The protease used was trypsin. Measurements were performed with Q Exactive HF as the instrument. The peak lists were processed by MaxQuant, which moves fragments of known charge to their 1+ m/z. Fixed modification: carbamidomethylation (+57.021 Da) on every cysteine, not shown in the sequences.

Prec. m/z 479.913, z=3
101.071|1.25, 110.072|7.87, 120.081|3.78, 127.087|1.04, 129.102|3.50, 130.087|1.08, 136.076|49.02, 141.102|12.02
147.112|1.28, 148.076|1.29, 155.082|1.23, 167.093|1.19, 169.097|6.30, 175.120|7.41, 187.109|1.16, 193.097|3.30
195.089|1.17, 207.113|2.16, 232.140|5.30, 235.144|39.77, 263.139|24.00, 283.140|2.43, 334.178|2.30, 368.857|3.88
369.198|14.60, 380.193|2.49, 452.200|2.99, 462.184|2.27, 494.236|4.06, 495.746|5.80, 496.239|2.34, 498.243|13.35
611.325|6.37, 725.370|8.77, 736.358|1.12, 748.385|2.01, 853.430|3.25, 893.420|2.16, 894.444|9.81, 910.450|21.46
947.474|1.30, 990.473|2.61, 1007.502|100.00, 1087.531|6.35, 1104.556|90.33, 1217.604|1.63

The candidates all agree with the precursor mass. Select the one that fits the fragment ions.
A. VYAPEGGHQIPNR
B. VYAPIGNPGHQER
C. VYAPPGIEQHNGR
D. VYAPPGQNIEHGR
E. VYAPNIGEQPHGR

(D)
The counts of b and y ions that match are 5 for A, 5 for B, 8 for C, 12 for D and 7 for E.

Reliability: near certain, 99%
Ion assignments:
immonium Q: 101.071
immonium H: 110.072
internal PG-CO: 127.087
immonium Y: 136.076
internal AP-CO: 141.102
internal PG: 155.082
internal HG-CO: 167.093
internal AP: 169.097
y1: 175.120
internal HG: 195.089
y2: 232.140
a2: 235.144
b2: 263.139
internal PGQ: 283.140
b3: 334.178
y10 3+: 368.857
y3: 369.198
internal IEH: 380.193
internal NIEH: 494.236
y9-NH3 2+: 495.746
y4: 498.243
y5: 611.325
y6: 725.370
y7: 853.430
y8-NH3: 893.420
y8: 910.450
y9-NH3: 990.473
y9: 1007.502
y10-NH3: 1087.531
y10: 1104.556